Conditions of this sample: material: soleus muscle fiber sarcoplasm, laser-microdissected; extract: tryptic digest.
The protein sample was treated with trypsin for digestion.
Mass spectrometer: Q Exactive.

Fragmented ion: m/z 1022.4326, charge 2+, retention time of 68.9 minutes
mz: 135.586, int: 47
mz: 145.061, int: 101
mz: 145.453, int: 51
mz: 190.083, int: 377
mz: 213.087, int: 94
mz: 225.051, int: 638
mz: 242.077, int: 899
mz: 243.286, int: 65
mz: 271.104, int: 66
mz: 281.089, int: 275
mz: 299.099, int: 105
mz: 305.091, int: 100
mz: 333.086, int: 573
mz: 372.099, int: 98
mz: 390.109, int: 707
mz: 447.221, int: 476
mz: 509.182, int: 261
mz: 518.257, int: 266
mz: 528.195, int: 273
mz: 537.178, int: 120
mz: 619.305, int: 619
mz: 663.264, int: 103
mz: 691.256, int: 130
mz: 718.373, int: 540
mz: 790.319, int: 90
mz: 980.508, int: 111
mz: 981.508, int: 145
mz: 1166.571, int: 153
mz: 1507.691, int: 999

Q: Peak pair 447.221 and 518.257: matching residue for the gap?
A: The peaks are 71.036 apart, matching alanine (A) with residue mass 71.037.

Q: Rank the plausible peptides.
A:
  [+57.0215]-DC[+57.0215]GFPDEGEYVVTAGQDK [85%]

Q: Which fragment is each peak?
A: 145.061 is a1; 213.087 is int PD; 305.091 is a2; 333.086 is b2; 372.099 is b3-H2O; 390.109 is b3; 447.221 is y4; 509.182 is a4; 518.257 is y5; 528.195 is int PDEGE; 537.178 is b4; 619.305 is y6; 691.256 is int PDEGEY; 718.373 is y7; 980.508 is y9; 1166.571 is y11; 1507.691 is y14

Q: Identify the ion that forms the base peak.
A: Ion: y14. m/z: 1507.691. Corresponds to the last 14 residues (PDEGEYVVTAGQDK), charge 1+.

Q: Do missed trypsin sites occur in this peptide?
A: Missed sites: 0.

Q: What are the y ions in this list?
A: y4, y5, y6, y7, y9, y11 and y14.